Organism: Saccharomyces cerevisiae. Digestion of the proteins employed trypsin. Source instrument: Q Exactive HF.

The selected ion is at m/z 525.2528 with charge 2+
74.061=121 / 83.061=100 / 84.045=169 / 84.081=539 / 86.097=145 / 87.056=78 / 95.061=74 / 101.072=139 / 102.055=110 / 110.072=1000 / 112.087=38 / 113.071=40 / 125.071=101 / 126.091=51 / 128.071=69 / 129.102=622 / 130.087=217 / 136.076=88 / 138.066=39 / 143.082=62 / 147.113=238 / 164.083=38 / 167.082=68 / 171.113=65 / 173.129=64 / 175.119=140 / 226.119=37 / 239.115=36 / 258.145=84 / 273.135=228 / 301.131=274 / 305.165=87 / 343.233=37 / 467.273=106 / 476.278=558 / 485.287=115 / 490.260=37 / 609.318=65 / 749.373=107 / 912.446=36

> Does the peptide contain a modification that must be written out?
No, there is none to report.

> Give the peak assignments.
74.061: imm T | 84.045: imm Q-NH3 | 84.081: imm K-NH3 | 87.056: imm N | 101.072: imm Q | 110.072: imm H | 129.102: y1-H2O | 130.087: y1-NH3 | 136.076: imm Y | 147.113: y1 | 258.145: y2-NH3 | 273.135: a2 | 301.131: b2 | 490.260: y4 | 749.373: y7 | 912.446: y8

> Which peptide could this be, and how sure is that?
HYSATTNQK (prob. 99%)

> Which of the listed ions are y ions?
y1, y4, y7 and y8.

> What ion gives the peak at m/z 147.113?
At m/z 147.113 the ion is y1, which denotes the last residue (K), charge 1+.